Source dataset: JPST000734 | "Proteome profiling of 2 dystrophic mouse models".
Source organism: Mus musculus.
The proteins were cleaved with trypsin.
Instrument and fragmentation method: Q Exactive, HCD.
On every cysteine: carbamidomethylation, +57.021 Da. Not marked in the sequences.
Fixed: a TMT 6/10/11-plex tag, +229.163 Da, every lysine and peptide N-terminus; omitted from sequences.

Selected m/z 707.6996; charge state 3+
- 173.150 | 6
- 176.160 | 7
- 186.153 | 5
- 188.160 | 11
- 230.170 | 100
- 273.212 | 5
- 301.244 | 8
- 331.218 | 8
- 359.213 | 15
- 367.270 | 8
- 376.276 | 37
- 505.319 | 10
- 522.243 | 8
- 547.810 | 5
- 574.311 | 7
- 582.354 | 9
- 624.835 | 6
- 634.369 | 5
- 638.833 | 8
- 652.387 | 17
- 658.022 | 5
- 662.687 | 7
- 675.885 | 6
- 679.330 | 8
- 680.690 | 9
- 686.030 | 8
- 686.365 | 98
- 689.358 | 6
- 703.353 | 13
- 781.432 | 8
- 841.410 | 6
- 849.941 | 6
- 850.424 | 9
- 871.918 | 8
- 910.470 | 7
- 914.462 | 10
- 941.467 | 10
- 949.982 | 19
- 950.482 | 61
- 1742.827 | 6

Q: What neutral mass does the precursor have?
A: 2120.077 Da. Working: subtract the proton mass 1.00728 from the m/z, then multiply by 3.

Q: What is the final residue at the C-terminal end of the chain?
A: K, lysine.

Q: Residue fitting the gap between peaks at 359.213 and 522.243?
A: The match is methionine (M) with dioxidation: gap 163.030, residue mass 163.030.

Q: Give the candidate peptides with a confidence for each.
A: EM(+31.99)ANM(+15.99)KEEFEK
ID confidence: 0.90

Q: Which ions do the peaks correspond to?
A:
230.170	cleaved tag
686.365	parent-CH4SO+++
376.276	y1
652.387	y3
359.213	b1
505.319	y2
331.218	a1
522.243	b2
781.432	y4
910.470	y5
634.369	y6++

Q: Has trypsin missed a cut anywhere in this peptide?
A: 1, after K6.

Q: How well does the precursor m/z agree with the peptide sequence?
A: Since the calculated m/z is 707.6986, the error works out to +1.5 ppm.

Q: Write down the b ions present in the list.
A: b1 and b2.

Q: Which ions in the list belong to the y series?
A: y1, y2, y3, y4, y5 and y6.